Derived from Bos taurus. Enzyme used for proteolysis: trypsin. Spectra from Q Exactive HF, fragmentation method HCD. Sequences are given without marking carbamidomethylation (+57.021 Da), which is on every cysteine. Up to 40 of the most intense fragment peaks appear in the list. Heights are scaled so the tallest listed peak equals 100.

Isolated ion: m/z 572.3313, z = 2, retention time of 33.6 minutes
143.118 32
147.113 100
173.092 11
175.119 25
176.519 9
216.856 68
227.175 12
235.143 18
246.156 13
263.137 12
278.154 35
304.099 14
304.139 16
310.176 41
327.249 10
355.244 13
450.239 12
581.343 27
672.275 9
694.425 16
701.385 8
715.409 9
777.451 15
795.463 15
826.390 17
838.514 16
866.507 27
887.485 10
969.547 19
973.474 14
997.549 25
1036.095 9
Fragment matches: 147.11 [y1 +K], 278.15 [y2 +M], 450.24 [y4 +TA], 355.24 [b3 +RVV], 581.34 [b5 +PE], 694.43 [b6 +I], 795.46 [b7 +T], 866.51 [b8 +A], 997.55 [b9 +M], 969.55 [y9-H2O], 777.45 [b7-H2O], 327.25 [a3], 838.51 [a8], 173.09 [int TA]
Proposed peptide: RVVPEITAMK
Estimated confidence: 99%
Modified residues: none
Molecular formula: C50H90N14O14S
Calculated mass: 1142.6482 Da
Error: -0.1 ppm
Source protein: DNA topoisomerase 2 (TOP2B, A0AAA9T1Q6)
Organism: Bos taurus
Observed mass: 1142.648 Da